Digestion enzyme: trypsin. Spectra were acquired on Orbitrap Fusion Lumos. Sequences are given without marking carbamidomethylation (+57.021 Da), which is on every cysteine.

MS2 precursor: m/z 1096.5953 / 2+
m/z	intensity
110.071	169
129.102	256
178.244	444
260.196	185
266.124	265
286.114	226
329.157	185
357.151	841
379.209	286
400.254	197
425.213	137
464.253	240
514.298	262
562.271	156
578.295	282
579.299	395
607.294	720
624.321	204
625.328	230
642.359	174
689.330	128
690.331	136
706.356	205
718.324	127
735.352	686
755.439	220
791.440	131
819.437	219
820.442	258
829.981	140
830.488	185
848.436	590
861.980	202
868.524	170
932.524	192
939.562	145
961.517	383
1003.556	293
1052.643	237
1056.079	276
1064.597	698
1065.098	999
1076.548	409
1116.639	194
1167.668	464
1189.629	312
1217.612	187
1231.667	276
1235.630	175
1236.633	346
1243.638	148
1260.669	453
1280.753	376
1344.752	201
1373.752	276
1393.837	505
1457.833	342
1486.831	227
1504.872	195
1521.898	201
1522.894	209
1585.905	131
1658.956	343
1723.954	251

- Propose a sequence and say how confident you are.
  GNNAIHQLIDLALLQNGM(+15.99)LK, near certain, 99%

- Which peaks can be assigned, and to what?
  260.196,y2
464.253,y4
578.295,y5
706.356,y6
819.437,y7
932.524,y8
1003.556,y9
1116.639,y10
1231.667,y11
1344.752,y12
1457.833,y13
1585.905,y14
861.980,y15^2
286.114,b3
357.151,b4
607.294,b6
735.352,b7
848.436,b8
961.517,b9
1076.548,b10
1189.629,b11
1260.669,b12
1373.752,b13
1486.831,b14
129.102,y1-18
400.254,y4-64
514.298,y5-64
642.359,y6-64
689.330,y6-17
755.439,y7-64
868.524,y8-64
939.562,y9-64
1052.643,y10-64
1167.668,y11-64
1280.753,y12-64
1393.837,y13-64
1521.898,y14-64
1658.956,y15-64
829.981,y15-64^2
718.324,b7-17
1243.638,b12-17
329.157,a4
579.299,a6
820.442,a8
1064.597,prec-64^2
266.124,HQ internal
379.209,IHQ internal
110.071,imm(H)
830.488,y15-64^2+i
1065.098,prec-64^2+i
1522.894,y14-64+i

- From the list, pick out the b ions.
  b3, b4, b6, b7, b8, b9, b10, b11, b12, b13 and b14.

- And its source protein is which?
  Chaperone protein HtpG (CTI18_12385, A0A2G8I880), residues 650 to 669 (other genes whose proteins hold it: 10).

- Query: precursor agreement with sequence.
  Error -1.0 ppm vs. calculated m/z 1096.5964.